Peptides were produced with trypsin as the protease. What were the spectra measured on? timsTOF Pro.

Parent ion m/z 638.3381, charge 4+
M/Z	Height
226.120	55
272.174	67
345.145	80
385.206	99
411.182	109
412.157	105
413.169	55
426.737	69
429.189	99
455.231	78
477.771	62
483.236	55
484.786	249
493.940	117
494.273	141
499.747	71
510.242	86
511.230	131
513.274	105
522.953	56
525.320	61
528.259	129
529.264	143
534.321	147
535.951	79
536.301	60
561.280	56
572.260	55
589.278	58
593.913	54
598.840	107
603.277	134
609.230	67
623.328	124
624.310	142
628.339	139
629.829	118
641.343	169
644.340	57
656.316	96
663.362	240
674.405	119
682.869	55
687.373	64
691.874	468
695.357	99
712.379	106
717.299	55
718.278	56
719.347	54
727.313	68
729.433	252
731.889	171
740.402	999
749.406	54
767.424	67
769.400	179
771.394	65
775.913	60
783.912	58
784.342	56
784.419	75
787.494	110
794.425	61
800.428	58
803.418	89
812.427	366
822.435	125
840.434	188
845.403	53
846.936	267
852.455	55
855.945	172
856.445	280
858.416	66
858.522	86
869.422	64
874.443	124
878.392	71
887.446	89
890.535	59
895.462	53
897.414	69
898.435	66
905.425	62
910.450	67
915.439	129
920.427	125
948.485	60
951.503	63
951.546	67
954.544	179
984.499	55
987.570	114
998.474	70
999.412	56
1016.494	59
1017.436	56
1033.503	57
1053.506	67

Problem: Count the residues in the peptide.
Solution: Residue count: 25.

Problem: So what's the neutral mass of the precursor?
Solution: Multiplying (m/z − 1.00728) by 4 gives a neutral mass of 2549.323 Da.

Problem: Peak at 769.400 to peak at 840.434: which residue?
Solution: A residue mass of 71.037, that of alanine (A), matches the observed gap of 71.034.

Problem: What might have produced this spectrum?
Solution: {"QHYVLAGASGSPGEEVAIRPSTAPR": 0.99}

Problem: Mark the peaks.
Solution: [(740.402, "y14^2"), (691.874, "y13^2"), (812.427, "y16^2"), (856.445, "y17^2 isotope"), (846.936, "y17-18^2"), (484.786, "y9^2"), (663.362, "y12^2"), (840.434, "b8"), (769.400, "b7"), (855.945, "y17^2"), (731.889, "y14-17^2"), (641.343, "b5"), (534.321, "y10^2"), (624.310, "b5-17"), (494.273, "y14^3 isotope"), (628.339, "y6"), (511.230, "b4-17"), (528.259, "b4"), (822.435, "b8-18"), (623.328, "b5-18"), (493.940, "y14^3"), (411.182, "b3-18"), (598.840, "y11^2"), (712.379, "b6"), (412.157, "b3-17"), (513.274, "y5-18"), (385.206, "b7^2"), (429.189, "b3"), (695.357, "b6-17"), (803.418, "y16-18^2"), (510.242, "b4-18"), (455.231, "b9-18^2"), (784.419, "y15^2 isotope"), (767.424, "y7-17"), (272.174, "y2"), (910.450, "b9-17"), (951.546, "y9-17"), (1053.506, "b11-18"), (525.320, "y10-18^2"), (783.912, "y15^2"), (522.953, "y15^3"), (413.169, "internal PGEE"), (682.869, "y13-18^2"), (984.499, "b10")]

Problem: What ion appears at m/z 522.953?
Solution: The peak at m/z 522.953 belongs to y15^3, i.e. the last 15 residues (SPGEEVAIRPSTAPR), charge 3+.